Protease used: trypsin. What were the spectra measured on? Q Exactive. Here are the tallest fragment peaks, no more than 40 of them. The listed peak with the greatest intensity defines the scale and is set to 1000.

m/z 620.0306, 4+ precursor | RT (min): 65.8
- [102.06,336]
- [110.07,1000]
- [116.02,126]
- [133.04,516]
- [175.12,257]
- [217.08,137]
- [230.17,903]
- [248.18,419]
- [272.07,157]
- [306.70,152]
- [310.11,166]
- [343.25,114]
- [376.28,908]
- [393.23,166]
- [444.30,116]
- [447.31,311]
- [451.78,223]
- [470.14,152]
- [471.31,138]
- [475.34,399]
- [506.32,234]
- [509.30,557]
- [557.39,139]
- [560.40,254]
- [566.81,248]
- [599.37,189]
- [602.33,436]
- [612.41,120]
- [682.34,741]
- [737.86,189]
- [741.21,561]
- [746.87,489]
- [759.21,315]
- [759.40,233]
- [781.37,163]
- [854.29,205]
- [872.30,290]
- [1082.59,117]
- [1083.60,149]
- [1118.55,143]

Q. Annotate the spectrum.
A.
y1	376.28
y2	447.31
y3	560.40
y6 2+	451.78
y7 2+	509.30
y8 2+	566.81
y9 2+	602.33
y10 2+	682.34
y11 2+	746.87
b6	759.21
b7	872.30
y11-H2O 2+	737.86
b2-H2O	272.07
b6-H2O	741.21
b7-H2O	854.29
a1	102.06
int(HGD)	310.11
int(C(cam)HGD)	470.14
Imm-H	110.07
Imm-C(cam)	133.04
tag ion	230.17

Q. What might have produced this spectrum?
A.
  EC(cam)C(cam)HGDLLEC(cam)ADDRADLAK(tmt): very high

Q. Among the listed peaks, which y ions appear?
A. y1, y2, y3, y6, y7, y8, y9, y10 and y11.

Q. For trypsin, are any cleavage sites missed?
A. Yes: after R14 (1 in all).

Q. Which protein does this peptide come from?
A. Albumin (ALB, P02769), residues 267 to 285 (not unique: other genes encoding it, 1).

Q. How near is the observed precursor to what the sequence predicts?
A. Calculation gives m/z 620.0319, hence an error of -2.1 ppm.